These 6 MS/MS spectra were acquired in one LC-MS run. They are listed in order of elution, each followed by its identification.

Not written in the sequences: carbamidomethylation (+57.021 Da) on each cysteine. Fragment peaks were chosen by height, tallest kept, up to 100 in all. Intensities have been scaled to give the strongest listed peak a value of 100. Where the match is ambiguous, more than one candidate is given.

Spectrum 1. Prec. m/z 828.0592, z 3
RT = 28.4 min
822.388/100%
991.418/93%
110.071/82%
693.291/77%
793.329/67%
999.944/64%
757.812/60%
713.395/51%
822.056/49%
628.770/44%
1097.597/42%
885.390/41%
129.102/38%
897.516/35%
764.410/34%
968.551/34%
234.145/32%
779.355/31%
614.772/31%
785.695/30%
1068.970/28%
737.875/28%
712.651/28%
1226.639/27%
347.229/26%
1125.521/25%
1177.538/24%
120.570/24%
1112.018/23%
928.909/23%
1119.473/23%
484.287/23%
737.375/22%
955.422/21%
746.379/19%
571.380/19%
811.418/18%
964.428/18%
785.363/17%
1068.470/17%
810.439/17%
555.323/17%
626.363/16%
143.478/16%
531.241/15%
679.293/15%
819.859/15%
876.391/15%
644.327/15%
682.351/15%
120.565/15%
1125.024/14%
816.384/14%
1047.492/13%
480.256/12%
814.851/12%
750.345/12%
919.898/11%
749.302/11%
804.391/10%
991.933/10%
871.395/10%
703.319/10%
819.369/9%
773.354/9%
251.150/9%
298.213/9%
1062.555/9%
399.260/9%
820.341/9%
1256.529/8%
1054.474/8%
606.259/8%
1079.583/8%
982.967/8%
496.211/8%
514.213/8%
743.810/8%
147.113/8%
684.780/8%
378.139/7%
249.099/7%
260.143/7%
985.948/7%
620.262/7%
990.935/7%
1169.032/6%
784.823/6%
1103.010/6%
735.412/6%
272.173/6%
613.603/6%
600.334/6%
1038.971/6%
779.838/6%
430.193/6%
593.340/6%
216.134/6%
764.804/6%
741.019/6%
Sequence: KMEESRDDQHEEAALSAAHLSK (confident)
Precursor error: +0.1 ppm; Bond coverage: 18 of 21; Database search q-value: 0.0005; Order not fixed by the main ion series: S5-D7, A14-L15
Assignments: 110.071 imm. H; 129.102 y1-H2O; 147.113 y1; 216.134 y2-H2O; 234.145 y2; 251.150 internal-HL; 260.143 b2; 347.229 y3; 484.287 y4; 496.211 b8(2+); 555.323 y5; 620.262 b10-NH3(2+); 626.363 y6; 628.770 b10(2+); 682.351 y13(2+); 684.780 b11-NH3(2+); 693.291 b11(2+); 713.395 y7; 737.375 y14-H2O(2+); 737.875 y14-NH3(2+); 746.379 y14(2+); 749.302 b12-NH3(2+); 757.812 b12(2+); 784.823 b13-NH3(2+); 785.363 y21(3+); 785.695 y21(3+) M+1; 793.329 b13(2+); 820.341 b14-NH3(2+); 822.056 p-H2O(3+); 822.388 p-NH3(3+); 876.391 b7; 885.390 b15(2+); 897.516 y9; 919.898 b16-H2O(2+); 928.909 b16(2+); 955.422 b17-H2O(2+); 964.428 b17(2+); 968.551 y10; 982.967 y18(2+); 990.935 b18-H2O(2+); 991.418 b8; 999.944 b18(2+); 1047.492 y19(2+); 1068.470 b19(2+); 1068.970 b19(2+) M+1; 1079.583 y11-H2O; 1097.597 y11; 1103.010 y20-H2O(2+); 1112.018 y20(2+); 1119.473 b9; 1125.024 b20(2+); 1125.521 b20(2+) M+1; 1169.032 y21-NH3(2+); 1177.538 y21(2+); 1226.639 y12; 1256.529 b10

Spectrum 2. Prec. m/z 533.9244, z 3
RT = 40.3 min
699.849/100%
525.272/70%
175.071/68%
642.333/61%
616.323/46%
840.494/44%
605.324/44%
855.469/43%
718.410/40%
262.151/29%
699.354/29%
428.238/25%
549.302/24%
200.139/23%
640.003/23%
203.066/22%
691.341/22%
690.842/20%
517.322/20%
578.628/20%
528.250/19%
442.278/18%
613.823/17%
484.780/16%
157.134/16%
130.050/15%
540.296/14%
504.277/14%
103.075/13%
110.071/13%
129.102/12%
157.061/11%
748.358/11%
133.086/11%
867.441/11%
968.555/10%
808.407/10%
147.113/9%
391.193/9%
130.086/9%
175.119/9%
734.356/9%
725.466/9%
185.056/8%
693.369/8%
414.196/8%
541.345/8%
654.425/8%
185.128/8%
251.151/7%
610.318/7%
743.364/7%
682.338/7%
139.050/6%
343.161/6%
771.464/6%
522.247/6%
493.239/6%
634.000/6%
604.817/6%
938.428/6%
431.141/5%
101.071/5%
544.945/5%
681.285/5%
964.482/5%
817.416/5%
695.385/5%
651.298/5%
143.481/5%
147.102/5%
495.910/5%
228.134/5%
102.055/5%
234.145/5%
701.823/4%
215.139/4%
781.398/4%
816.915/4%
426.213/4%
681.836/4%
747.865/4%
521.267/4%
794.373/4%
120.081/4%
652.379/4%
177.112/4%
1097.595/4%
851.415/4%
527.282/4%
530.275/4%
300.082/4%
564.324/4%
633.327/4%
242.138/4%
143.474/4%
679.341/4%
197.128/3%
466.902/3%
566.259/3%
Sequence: DSNGEEIHLTLESR (confident)
Precursor error: -1.4 ppm; Bond coverage: 12 of 13; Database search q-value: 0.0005; Order not fixed by the main ion series: D1-S2
Assignments: 102.055 imm. E; 110.071 imm. H; 175.071 a2; 175.119 y1; 185.056 b2-H2O; 197.128 internal-LT-H2O; 203.066 b2; 215.139 internal-LT; 251.151 internal-IH; 262.151 y2; 300.082 b3-NH3; 391.193 y3; 428.238 y7(2+); 484.780 y8(2+); 504.277 y4; 528.250 p-NH3(3+); 540.296 y9-H2O(2+); 549.302 y9(2+); 604.817 y10-H2O(2+); 605.324 y5; 613.823 y10(2+); 633.327 y11-H2O(2+); 642.333 y11(2+); 690.842 y12-NH3(2+); 691.341 y12-NH3(2+) M+1; 699.354 y12(2+); 718.410 y6; 734.356 y13-NH3(2+); 855.469 y7; 968.555 y8; 1097.595 y9

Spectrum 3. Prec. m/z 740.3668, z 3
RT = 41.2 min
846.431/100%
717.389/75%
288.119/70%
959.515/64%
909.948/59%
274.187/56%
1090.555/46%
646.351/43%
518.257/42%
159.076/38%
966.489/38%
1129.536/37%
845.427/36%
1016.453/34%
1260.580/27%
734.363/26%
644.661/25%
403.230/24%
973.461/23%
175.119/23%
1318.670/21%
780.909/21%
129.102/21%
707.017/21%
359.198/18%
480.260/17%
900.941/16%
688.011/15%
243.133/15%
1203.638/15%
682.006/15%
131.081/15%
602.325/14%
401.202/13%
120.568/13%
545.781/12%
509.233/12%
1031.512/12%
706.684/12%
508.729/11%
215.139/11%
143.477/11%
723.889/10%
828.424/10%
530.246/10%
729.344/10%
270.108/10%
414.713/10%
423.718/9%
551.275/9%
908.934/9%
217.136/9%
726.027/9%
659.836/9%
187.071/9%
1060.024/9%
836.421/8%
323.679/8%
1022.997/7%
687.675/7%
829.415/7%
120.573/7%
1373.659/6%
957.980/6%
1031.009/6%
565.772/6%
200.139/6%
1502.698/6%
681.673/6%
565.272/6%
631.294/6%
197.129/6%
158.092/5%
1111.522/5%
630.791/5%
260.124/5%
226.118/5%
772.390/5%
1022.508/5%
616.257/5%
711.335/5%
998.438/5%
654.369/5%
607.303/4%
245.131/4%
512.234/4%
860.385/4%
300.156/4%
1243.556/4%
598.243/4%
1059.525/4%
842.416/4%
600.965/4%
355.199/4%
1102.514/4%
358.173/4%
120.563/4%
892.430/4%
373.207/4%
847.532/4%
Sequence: TGELEENKDIMLEAKDEVR (confident)
Precursor error: -0.1 ppm; Bond coverage: 18 of 18; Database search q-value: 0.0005; Order not fixed by the main ion series: none
Assignments: 131.081 a2; 158.092 y1-NH3; 159.076 b2; 175.119 y1; 187.071 internal-GE; 200.139 internal-AK; 215.139 internal-EL-CO; 217.136 internal-IM-CO; 243.133 internal-EL; 245.131 internal-IM; 260.124 a3; 270.108 b3-H2O; 274.187 y2; 288.119 b3; 300.156 internal-GEL; 323.679 y5(2+); 358.173 internal-NKD; 359.198 y6(2+); 373.207 a4; 401.202 b4; 403.230 y3; 414.713 y7-H2O(2+); 423.718 y7(2+); 480.260 y8(2+); 508.729 b9(2+); 509.233 b9(2+) M+1; 512.234 b5-H2O; 518.257 y4; 530.246 b5; 545.781 y9(2+); 565.272 b10(2+); 565.772 b10(2+) M+1; 602.325 y10(2+); 630.791 b11(2+); 631.294 b11(2+) M+1; 644.661 y16(3+); 646.351 y5; 659.836 y11(2+); 687.675 y17(3+); 688.011 y17(3+) M+1; 706.684 y18(3+); 707.017 y18(3+) M+1; 717.389 y6; 723.889 y12(2+); 734.363 p-H2O(3+); 772.390 y13-NH3(2+); 780.909 y13(2+); 828.424 y7-H2O; 836.421 y14-H2O(2+); 842.416 b15-H2O(2+); 845.427 y14(2+); 846.431 y7; 900.941 y15-H2O(2+); 908.934 b16(2+); 909.948 y15(2+); 957.980 y16-NH3(2+); 959.515 y8; 966.489 y16(2+); 973.461 b17(2+); 998.438 b9-H2O; 1016.453 b9; 1022.997 b18(2+); 1031.009 y17(2+); 1031.512 y17(2+) M+1; 1059.525 y18(2+); 1060.024 y18(2+) M+1; 1090.555 y9; 1111.522 b10-H2O; 1129.536 b10; 1203.638 y10; 1243.556 b11-NH3; 1260.580 b11; 1318.670 y11; 1373.659 b12; 1502.698 b13

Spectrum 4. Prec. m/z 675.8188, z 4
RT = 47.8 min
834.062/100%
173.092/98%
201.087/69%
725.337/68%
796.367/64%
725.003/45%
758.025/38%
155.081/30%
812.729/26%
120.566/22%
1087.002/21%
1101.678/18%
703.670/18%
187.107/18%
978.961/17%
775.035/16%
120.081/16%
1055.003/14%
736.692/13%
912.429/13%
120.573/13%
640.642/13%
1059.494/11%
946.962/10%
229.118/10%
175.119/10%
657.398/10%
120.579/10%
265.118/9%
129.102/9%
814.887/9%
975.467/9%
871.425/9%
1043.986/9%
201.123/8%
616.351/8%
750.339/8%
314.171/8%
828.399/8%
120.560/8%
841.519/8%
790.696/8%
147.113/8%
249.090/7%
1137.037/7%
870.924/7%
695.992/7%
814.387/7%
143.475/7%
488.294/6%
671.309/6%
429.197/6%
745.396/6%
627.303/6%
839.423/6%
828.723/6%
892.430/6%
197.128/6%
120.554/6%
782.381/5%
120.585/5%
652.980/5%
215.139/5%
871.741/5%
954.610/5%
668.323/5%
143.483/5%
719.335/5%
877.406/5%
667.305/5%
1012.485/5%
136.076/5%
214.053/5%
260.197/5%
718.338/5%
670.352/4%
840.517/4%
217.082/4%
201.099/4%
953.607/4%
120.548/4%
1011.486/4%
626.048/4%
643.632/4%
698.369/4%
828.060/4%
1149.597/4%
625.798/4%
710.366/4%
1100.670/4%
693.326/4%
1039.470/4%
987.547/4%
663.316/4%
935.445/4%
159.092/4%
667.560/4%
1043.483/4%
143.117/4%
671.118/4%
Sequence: AELDVSESELKDMTIM(ox)M(ox)EQGQKR (confident)
Precursor error: +0.3 ppm; Bond coverage: 17 of 22; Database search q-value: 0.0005; Order not fixed by the main ion series: A1-E2, D12-M13, T14-I15, G20-K22
Assignments: 173.092 a2; 175.119 y1; 187.107 internal-VS; 197.128 internal-TI-H2O; 201.087 b2; 201.123 internal-LD-CO; 215.139 internal-TI; 217.082 internal-SE; 229.118 internal-LD; 314.171 b3; 429.197 b4; 488.294 y4; 616.351 y5; 625.798 y21(4+); 626.048 y21(4+) M+1; 627.303 y10(2+); 652.980 y16(3+); 695.992 y17(3+); 718.338 y12-CH4SO(2+); 725.003 y18(3+); 725.337 y18(3+) M+1; 745.396 y6; 750.339 y12(2+); 758.025 y19(3+); 782.381 y13-CH4SO(2+); 796.367 y20(3+); 814.387 y13(2+); 814.887 y13(2+) M+1; 834.062 y21(3+); 870.924 y14(2+); 871.425 y14(2+) M+1; 892.430 y7; 935.445 y15(2+); 946.962 y16-CH4SO(2+); 975.467 y8-CH4SO; 978.961 y16(2+); 1011.486 y17-CH4SO(2+); 1039.470 y8; 1043.483 y17(2+); 1043.986 y17(2+) M+1; 1055.003 y18-CH4SO(2+); 1087.002 y18(2+)

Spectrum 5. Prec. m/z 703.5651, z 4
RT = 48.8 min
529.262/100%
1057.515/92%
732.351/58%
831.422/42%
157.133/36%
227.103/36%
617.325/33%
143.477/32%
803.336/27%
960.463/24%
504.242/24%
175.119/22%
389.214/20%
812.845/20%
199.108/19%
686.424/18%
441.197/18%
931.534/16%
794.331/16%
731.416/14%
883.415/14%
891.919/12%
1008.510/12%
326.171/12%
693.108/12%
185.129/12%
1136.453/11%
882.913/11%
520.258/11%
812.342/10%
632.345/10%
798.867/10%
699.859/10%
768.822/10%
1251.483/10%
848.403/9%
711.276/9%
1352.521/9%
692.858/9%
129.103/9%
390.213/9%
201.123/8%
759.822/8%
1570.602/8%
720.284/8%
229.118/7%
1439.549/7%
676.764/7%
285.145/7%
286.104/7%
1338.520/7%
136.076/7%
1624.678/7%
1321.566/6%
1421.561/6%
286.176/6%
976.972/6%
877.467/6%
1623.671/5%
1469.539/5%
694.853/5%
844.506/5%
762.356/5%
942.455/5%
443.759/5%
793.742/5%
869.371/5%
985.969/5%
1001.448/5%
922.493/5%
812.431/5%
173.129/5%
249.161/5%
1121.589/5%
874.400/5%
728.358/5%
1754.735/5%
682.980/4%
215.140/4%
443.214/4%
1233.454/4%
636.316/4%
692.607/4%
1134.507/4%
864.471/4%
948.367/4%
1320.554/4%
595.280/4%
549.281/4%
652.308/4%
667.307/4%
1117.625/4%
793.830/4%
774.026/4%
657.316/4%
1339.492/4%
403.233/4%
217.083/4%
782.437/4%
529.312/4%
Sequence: ALTSDDDRPYADTDSMPEVDLDVDR (confident)
Precursor error: +4.4 ppm; Bond coverage: 13 of 24; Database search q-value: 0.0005; Order not fixed by the main ion series: A1-L2, S4-Y10, A11-D14, V23-D24
Assignments: 136.076 imm. Y; 157.133 a2; 175.119 y1; 185.129 b2; 199.108 internal-PE-CO; 201.123 internal-EV-CO; 215.140 internal-LT; 217.083 internal-DT; 227.103 internal-PE; 229.118 internal-EV; 286.176 b3; 326.171 internal-PEV; 389.214 y3; 441.197 internal-PEVD; 443.214 internal-VDLD; 504.242 y4; 520.258 y9-H2O(2+); 529.262 y9(2+); 617.325 y5; 732.351 y6; 759.822 b14-H2O(2+); 768.822 b14(2+); 803.336 b15-H2O(2+); 812.342 b15(2+); 812.845 b15(2+) M+1; 831.422 y7; 942.455 y8-H2O; 960.463 y8; 1057.515 y9; 1134.507 b10; 1623.671 b15; 1624.678 b15 M+1

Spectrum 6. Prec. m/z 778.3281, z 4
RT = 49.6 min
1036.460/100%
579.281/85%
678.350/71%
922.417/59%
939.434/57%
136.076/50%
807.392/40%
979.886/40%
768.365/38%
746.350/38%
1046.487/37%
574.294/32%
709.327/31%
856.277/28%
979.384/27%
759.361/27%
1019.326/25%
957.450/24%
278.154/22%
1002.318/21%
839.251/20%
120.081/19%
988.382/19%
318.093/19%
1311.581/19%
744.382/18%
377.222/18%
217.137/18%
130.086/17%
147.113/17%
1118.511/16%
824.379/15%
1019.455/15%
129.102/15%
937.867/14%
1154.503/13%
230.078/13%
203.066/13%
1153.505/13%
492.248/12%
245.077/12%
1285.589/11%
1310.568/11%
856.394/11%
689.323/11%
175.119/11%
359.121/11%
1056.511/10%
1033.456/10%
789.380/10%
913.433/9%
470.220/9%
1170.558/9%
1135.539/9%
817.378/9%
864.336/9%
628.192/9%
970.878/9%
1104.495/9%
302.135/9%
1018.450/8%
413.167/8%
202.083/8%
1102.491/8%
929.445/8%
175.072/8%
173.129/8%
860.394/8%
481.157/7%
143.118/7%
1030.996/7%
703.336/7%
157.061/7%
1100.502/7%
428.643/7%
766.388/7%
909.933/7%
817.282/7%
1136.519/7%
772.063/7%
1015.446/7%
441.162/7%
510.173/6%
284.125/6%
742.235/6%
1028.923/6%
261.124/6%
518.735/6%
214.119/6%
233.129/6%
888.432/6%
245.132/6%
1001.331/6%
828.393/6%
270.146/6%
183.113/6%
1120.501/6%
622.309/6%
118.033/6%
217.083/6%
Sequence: SDDYM(ox)NNYPGDRPADFTVNDEVSDVMK (confident)
Precursor error: -2.7 ppm; Bond coverage: 19 of 26; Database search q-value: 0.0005; Order not fixed by the main ion series: S1-D2, P9-D15
Assignments: 120.081 imm. F; 129.102 y1-H2O; 130.086 y1-NH3; 136.076 imm. Y; 147.113 y1; 175.072 a2; 202.083 internal-ND-CO; 203.066 b2; 214.119 internal-VN; 217.083 internal-DE-CO; 230.078 internal-ND; 245.077 internal-DE; 261.124 y2-NH3; 278.154 y2; 284.125 internal-PAD; 302.135 internal-VSD; 318.093 b3; 359.121 internal-NDE; 377.222 y3; 481.157 b4; 492.248 y4; 518.735 y9(2+); 579.281 y5; 628.192 b5; 678.350 y6; 742.235 b6; 789.380 y7-H2O; 807.392 y7; 839.251 b7-NH3; 856.277 b7; 864.336 b15(2+); 922.417 y8; 937.867 b16(2+); 979.384 b17-H2O(2+); 979.886 b17-NH3(2+); 1001.331 b8-H2O; 1002.318 b8-NH3; 1018.450 y9-H2O; 1028.923 b18-H2O(2+); 1036.460 y9; 1046.487 y19(2+); 1118.511 y10-NH3; 1135.539 y10

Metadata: The origin of the sample is Caenorhabditis elegans. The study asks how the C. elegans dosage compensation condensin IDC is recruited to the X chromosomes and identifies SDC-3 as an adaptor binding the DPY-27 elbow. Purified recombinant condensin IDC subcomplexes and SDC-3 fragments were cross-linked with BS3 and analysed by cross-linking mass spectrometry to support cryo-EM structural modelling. Recorded for this sample: treatment: BS3 cross-linking; dose: 0.5 mM BS3; extract: in-gel trypsin digest of cross-linked bands. Digest: trypsin. Acquired on Orbitrap Ascend.